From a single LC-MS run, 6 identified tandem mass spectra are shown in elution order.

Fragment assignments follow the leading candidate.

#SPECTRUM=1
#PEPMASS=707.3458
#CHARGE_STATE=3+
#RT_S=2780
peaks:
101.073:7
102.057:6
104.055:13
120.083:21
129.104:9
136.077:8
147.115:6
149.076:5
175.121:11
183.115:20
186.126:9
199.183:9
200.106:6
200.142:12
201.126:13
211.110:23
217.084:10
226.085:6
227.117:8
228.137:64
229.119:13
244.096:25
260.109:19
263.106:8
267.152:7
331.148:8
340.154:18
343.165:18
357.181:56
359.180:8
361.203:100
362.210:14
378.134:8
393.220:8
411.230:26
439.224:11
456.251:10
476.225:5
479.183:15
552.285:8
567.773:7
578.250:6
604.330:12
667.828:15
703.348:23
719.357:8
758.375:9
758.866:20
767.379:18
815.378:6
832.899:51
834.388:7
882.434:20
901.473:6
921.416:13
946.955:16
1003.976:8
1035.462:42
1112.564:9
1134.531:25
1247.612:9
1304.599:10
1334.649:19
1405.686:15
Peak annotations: y1+ +R = 175.121; y2+ +W = 361.203; y4+ +KD = 604.330; y5+ +D = 719.357; y6+ +D = 834.388; y7+ +S = 921.416; y8+ +N = 1035.462; y9+ +V = 1134.531; y9++ = 567.773; y10+ +L = 1247.612; y11+ +S = 1334.649; y11++ = 667.828; y12+ +A = 1405.686; y12++ = 703.348; y13++ +Q = 767.379; y14++ +M = 832.899; y15++ +V = 882.434; y16++ +E = 946.955; y17++ +N = 1003.976; b2+ +LN = 228.137; b3+ +E = 357.181; b4+ +V = 456.251; y13-H2O++ = 758.375; y13-NH3++ = 758.866; b2-NH3+ = 211.110; b3-NH3+ = 340.154; b4-NH3+ = 439.224; a2+ = 200.142; int(SL-H2O) = 183.115; int(QA) = 200.106; int(SL) = 201.126; int(NE-H2O) = 226.085; int(EV) = 229.119; int(NE) = 244.096; int(MQ) = 260.109; int(MQA) = 331.148; int(NEV) = 343.165; int(VMQ) = 359.180; imm(Q) = 101.073; imm(E) = 102.057; imm(M) = 104.055
Proposed sequence: LNEVMQASLVNSDDKDWR
Assignment confidence: good

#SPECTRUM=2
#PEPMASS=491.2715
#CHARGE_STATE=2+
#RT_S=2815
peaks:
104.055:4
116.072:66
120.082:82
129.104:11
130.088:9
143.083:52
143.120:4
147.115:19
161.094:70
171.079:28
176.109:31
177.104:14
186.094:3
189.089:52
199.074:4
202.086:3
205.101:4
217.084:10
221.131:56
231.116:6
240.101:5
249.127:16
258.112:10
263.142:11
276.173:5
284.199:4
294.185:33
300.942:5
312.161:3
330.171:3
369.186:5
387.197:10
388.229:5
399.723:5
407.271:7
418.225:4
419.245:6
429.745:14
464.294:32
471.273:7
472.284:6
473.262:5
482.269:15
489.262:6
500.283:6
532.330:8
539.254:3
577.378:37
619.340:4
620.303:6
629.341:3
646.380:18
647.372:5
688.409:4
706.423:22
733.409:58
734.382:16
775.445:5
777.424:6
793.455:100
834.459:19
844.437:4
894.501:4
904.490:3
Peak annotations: y1+ +K = 147.115; y2+ +F = 294.185; y3+ +L = 407.271; y4+ +G = 464.294; y5+ +L = 577.378; y6+ +E = 706.423; y7+ +S = 793.455; y8+ +T = 894.501; b2+ +ST = 189.089; y1-H2O+ = 129.104; y1-NH3+ = 130.088; y2-H2O+ = 276.173; y6-H2O+ = 688.409; y7-H2O+ = 775.445; y7-H2O++ = 388.229; b2-H2O+ = 171.079; b3-H2O+ = 258.112; a2+ = 161.094; precursor-H2O++ = 482.269; int(SE-H2O) = 199.074; int(SE) = 217.084; int(LGL) = 284.199; int(SEL-H2O) = 312.161; int(SEL) = 330.171; imm(F) = 120.082
Proposed sequence: STSELGLFK
Assignment confidence: firm

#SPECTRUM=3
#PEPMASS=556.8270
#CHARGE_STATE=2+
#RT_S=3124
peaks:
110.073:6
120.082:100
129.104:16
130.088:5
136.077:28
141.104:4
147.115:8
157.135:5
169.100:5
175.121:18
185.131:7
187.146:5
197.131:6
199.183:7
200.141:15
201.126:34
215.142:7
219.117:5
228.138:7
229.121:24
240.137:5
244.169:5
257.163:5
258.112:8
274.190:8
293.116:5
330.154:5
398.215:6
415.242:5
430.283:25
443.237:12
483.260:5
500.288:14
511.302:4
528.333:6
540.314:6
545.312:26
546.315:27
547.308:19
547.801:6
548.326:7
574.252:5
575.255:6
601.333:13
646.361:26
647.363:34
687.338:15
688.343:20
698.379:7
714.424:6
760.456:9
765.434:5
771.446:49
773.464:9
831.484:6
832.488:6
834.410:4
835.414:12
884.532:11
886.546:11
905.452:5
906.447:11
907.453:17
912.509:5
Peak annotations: y1+ +R = 175.121; y2+ +V = 274.190; y4+ +PE = 500.288; y5+ +T = 601.333; y6+ +L = 714.424; y7+ +G = 771.446; y8+ +I = 884.532; b2+ +DL = 229.121; y2-NH3+ = 257.163; y4-NH3+ = 483.260; a2+ = 201.126
Proposed sequence: DLIGLTPEVR
Assignment confidence: firm

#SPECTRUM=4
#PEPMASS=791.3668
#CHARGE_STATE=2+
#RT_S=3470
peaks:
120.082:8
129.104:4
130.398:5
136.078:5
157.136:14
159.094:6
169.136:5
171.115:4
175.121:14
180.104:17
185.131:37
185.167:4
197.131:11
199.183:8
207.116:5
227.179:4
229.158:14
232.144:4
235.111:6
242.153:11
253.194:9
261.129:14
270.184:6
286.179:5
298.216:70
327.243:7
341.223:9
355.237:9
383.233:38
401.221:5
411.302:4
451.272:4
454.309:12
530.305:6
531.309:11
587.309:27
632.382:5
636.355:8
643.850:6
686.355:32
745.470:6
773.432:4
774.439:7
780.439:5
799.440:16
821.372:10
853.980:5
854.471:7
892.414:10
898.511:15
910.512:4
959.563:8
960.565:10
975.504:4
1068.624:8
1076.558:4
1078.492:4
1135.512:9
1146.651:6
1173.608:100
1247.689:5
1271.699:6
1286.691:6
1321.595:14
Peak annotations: y1+ +R = 175.121; y3+ +PE = 401.221; y7+ = 821.372; y8+ +A = 892.414; y9+ +W = 1078.492; y10+ +G = 1135.512; y11+ +W = 1321.595; b2+ +IM(+15.99) = 261.129; b2-CH4SO+ = 197.131; imm(W) = 159.094
Proposed sequence: IM(+15.99)WGWAGMMTPER
Assignment confidence: good

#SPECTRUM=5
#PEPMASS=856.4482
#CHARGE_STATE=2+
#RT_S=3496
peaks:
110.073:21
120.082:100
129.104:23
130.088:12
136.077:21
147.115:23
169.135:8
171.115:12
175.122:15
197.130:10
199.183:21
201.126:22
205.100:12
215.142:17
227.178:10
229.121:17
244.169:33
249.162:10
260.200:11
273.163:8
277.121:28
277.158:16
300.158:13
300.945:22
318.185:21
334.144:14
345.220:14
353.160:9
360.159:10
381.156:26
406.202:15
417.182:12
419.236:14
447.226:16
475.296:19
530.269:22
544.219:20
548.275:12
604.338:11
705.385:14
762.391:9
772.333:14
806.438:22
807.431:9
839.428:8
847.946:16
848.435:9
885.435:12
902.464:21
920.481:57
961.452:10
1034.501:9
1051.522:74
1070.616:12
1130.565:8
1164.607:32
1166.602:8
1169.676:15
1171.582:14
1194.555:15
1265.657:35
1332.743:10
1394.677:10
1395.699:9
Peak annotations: y1+ +K = 147.115; y2+ +L = 260.200; y4+ +NT = 475.296; y5+ +E = 604.338; y6+ +T = 705.385; y7+ +T = 806.438; y8+ +N = 920.481; y9+ +M = 1051.522; y10+ +L = 1164.607; y11+ +T = 1265.657; b2+ +LG = 171.115; b3+ +F = 318.185; b4+ +E = 447.226; b5+ +T = 548.275; y1-H2O+ = 129.104; y1-NH3+ = 130.088; y8-H2O+ = 902.464; y9-NH3+ = 1034.501; y13-H2O++ = 762.391; b5-H2O+ = 530.269; a4+ = 419.236; int(TL-H2O) = 197.130; int(GF) = 205.100; int(TL) = 215.142; int(FE) = 277.121; int(GFE) = 334.144; imm(F) = 120.082
Proposed sequence: LGFETLMNTTENTLK
Assignment confidence: good

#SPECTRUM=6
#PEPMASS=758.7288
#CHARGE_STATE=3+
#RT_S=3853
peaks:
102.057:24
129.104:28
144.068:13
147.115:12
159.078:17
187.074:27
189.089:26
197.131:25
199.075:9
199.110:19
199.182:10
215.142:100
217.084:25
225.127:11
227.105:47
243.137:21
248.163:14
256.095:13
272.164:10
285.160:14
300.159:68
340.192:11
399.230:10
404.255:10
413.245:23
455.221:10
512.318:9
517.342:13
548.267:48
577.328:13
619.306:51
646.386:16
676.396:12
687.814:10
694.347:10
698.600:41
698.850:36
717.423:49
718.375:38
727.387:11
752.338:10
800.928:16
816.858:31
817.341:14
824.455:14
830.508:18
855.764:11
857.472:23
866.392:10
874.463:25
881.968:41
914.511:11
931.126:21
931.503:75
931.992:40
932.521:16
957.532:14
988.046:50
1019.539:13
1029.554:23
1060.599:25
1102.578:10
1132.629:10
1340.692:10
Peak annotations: y5+ = 548.267; y6+ +A = 619.306; y7+ +V = 718.375; y9+ +GV = 874.463; y11+ +DL = 1102.578; y13+ +TH = 1340.692; y14++ +I = 727.387; y15++ +F = 800.928; y16++ +I = 857.472; y18++ +SI = 957.532; y20++ +GS = 1029.554; b2+ +DT = 217.084; b2-H2O+ = 199.075; b3-H2O+ = 256.095; a2+ = 189.089
Proposed sequence: DTGSSIIFITHDLGVVAGMANR
Assignment confidence: good

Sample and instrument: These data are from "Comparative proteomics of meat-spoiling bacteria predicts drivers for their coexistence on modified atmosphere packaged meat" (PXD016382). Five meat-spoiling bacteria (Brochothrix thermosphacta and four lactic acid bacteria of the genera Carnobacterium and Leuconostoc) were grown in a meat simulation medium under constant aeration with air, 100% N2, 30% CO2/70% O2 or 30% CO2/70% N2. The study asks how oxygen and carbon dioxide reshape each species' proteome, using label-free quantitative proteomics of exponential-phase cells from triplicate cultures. Recorded for this sample: material: bacterial cells; medium: meat simulation medium; time: exponential growth phase. Proteolysis was carried out with trypsin. The fragmentation method was HCD, and the measurements were made on Q Exactive HF-X.